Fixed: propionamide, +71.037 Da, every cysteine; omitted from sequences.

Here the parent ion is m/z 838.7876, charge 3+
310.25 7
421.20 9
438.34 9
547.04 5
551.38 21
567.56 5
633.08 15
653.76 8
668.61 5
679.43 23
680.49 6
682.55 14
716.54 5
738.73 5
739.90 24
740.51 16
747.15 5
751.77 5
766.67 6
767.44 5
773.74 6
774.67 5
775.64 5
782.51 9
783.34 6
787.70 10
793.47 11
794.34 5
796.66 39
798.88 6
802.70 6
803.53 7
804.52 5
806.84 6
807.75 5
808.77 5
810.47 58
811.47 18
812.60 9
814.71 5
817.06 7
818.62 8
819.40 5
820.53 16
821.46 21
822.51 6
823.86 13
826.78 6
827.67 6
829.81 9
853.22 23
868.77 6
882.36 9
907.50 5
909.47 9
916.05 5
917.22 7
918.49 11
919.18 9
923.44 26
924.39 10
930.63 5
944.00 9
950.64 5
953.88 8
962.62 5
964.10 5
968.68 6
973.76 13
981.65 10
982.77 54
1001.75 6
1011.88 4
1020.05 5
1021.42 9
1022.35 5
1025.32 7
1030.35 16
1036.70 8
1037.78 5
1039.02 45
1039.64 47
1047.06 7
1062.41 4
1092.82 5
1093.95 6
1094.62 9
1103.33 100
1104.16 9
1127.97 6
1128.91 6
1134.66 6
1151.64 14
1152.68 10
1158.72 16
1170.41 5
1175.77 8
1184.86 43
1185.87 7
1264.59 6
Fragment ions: 310.25 -> y2; 438.34 -> y3; 551.38 -> y4; 633.08 -> b12++; 679.43 -> y5; 680.49 -> y5 M+1; 682.55 -> b13++; 739.90 -> b14++; 787.70 -> b15-H2O++; 793.47 -> y6-NH3; 794.34 -> y6-NH3 M+1; 796.66 -> b15++; 810.47 -> y6; 811.47 -> y6 M+1; 818.62 -> b8-H2O; 853.22 -> b16++; 918.49 -> b17++; 923.44 -> y7; 924.39 -> y7 M+1; 973.76 -> b18-H2O++; 982.77 -> b18++; 1030.35 -> b19-H2O++; 1036.70 -> y8 or a10; 1039.02 -> b19++; 1103.33 -> b20++; 1134.66 -> y9-NH3; 1151.64 -> y9; 1152.68 -> y9 M+1; 1184.86 -> b21++
Top hit: TAPLPKDIIDEAVDILMQLQYK
ID confidence: 0.99
PTMs: none
Chemical formula: C114H188N26O35S
Calculated monoisotopic mass: 2513.3451 Da
Precursor mass error: -1.6 ppm
Bond coverage: 10 of 21
Neutral mass: 2513.341 Da
Residues the ladder does not order: T1-A12

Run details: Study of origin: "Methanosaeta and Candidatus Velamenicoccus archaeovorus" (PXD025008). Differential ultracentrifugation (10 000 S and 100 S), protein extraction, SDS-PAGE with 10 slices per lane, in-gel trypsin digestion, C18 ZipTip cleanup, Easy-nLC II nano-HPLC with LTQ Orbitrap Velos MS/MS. Proteins were digested with trypsin. Spectra were acquired by CID fragmentation; the instrument was LTQ Orbitrap Velos. The fragment scans are low resolution (about ±0.5 m/z).